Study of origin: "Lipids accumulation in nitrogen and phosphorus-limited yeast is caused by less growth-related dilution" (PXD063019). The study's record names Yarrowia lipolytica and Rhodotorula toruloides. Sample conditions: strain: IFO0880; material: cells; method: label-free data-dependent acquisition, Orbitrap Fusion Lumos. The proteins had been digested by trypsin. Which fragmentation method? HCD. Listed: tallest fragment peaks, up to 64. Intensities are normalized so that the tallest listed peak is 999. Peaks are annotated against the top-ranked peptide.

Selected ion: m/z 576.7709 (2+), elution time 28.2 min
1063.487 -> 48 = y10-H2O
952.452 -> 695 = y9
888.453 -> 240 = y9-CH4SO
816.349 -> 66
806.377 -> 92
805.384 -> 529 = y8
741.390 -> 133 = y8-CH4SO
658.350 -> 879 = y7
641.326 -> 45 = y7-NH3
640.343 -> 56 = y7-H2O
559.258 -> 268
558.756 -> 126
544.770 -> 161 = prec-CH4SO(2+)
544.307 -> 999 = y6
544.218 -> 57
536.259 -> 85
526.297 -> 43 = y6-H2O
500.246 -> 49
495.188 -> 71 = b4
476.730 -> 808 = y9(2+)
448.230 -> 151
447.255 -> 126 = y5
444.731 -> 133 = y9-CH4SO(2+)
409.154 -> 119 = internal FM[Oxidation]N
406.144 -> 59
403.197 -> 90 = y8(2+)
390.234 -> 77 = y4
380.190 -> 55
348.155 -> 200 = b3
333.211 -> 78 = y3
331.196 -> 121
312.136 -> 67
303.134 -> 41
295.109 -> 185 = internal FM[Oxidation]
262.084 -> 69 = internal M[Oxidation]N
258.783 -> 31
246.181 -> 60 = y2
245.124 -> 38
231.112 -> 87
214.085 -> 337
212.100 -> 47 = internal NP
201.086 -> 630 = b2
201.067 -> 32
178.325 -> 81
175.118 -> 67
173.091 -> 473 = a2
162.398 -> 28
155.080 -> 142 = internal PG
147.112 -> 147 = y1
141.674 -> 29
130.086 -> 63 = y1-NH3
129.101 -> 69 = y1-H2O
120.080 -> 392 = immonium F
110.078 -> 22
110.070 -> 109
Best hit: AEFM[Oxidation]NPGGSVK
Conf.: 99%
Modifications: oxidation on M4 | Chemical formula: C49H77N13O17S | Theoretical neutral mass: 1151.5281 Da | Mass error: -0.7 ppm | Explained intensity: 79% | Backbone bonds with an ion: 9 of 10